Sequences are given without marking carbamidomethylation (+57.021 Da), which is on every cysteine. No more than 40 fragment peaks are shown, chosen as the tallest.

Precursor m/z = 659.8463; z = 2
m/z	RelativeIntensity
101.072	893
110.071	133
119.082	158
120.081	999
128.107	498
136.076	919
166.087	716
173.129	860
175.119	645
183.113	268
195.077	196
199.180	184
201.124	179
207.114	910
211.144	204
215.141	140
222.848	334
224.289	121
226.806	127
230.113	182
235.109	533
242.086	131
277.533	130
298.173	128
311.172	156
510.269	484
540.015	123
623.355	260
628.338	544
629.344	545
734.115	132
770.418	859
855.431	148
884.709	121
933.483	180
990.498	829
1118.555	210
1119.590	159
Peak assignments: 101.072 (imm. Q), 120.081 (imm. F), 136.076 (imm. Y), 173.129 (a2), 175.119 (y1), 183.113 (b2-H2O), 201.124 (b2), 207.114 (int. AY-CO), 215.141 (int. IT), 230.113 (int. TQ), 235.109 (int. AY), 311.172 (b3-H2O), 510.269 (y4), 623.355 (y5), 770.418 (y6), 933.483 (y7), 990.498 (y8), 1118.555 (y9)
Best match: VTQGYFITAYR
How sure: 0.99
Explained intensity: 66% | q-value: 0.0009 | Protein match: Transcription factor RfeG (SMACR_05387, A0A8S8ZQR4) | Position in protein: 61-71 | Taxon: Sordaria macrospora | Precursor neutral mass: 1317.678 Da | Order not shown by the fragments: V1-T2, T8-Y10

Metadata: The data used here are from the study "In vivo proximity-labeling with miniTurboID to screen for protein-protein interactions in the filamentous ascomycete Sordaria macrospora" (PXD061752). The origin of the sample is Sordaria macrospora. Conditions of this sample: material: mycelium, biotin affinity-enriched proteins; medium: Biomalt maize medium. Peptides were generated by digestion with trypsin. The peptides were measured on Q Exactive HF. Processing: isotope clusters collapsed and converted to charge 1; other peaks left as measured.